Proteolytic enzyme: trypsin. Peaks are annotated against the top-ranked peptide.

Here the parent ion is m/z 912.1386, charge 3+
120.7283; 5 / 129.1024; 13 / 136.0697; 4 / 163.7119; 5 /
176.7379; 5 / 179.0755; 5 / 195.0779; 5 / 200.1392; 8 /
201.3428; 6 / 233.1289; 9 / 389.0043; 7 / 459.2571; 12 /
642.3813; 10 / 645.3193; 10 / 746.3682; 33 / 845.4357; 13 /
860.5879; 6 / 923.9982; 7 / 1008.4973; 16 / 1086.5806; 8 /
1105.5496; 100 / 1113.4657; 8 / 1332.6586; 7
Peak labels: y11 (1105.5496); y8 (746.3682); y10 (1008.4973); y1-H2O (129.1024); y9 (845.4357); y5 (459.2571); y7 (645.3193); b6 (642.3813); b2 (200.1392); b10 (1086.5806)
Best candidate: AKIELSSTQQTDVNLPYVTADASGPK isolated at M+1, fairly confident
Elemental formula: C118H193N31O43
Calculated mass: 2732.3869 Da
Matched intensity: 74%
Observed mass: 2733.394 Da (M+1 peak)
Order not shown by the fragments: A1-K2, I3-S6, S7-Q10, T11-L15, A20-D21, A22-K26